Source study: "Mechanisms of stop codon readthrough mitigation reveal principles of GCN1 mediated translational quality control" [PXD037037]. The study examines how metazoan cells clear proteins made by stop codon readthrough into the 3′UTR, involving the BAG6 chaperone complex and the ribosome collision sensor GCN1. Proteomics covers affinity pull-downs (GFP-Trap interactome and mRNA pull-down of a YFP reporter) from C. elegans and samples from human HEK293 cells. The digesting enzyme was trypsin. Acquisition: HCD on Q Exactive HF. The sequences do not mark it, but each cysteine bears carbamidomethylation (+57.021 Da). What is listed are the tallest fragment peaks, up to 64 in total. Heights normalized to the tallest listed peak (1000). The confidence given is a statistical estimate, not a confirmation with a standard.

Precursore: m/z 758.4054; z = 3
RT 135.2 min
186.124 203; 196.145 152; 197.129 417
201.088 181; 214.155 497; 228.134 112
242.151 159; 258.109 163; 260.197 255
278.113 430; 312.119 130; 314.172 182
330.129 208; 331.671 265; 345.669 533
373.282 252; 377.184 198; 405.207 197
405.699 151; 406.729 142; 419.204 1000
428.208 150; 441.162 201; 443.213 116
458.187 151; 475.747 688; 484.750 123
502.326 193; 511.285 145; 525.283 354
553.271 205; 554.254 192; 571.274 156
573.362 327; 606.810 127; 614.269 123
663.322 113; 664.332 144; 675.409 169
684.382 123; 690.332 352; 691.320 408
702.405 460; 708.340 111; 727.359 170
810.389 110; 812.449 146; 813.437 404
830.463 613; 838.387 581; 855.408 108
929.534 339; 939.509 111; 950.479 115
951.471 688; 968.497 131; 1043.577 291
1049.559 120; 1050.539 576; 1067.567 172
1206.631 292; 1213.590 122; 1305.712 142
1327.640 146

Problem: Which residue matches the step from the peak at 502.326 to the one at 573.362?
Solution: The spacing comes out at 71.036. That corresponds to alanine (A), residue mass 71.037.

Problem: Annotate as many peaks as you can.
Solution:
201.09  EA internal
214.16  a2
228.13  VQ internal
242.15  b2
258.11  QE internal
260.20  y2
278.11  YN internal
312.12  EAE-H2O internal
314.17  AEL internal
330.13  EAE internal
345.67  b6-H2O++
373.28  y3
377.18  VYN internal
406.73  y7-H2O++
419.20  b7-H2O++
428.21  b7++
443.21  EAEL internal
458.19  QEAE internal
475.75  b8-H2O++
484.75  b8++
502.33  y4
525.28  b9-H2O++
553.27  b5-H2O
554.25  b5-NH3
573.36  y5
606.81  b10-H2O++
664.33  b11-NH3++
690.33  b6-H2O
691.32  b6-NH3
702.41  y6
708.34  b6
812.45  y7-H2O
813.44  y7-NH3
830.46  y7
838.39  b7-NH3
855.41  b7
929.53  y8
950.48  b8-H2O
951.47  b8-NH3
968.50  b8
1043.58  y9
1049.56  b9-H2O
1050.54  b9-NH3
1067.57  b9
1206.63  y10
1213.59  b10-NH3
1305.71  y11
1327.64  b11-NH3

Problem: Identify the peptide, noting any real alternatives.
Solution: QLTNNHFLVYNVQEAELIK - 99%

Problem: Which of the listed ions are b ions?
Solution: b2, b6, b7, b8 and b9.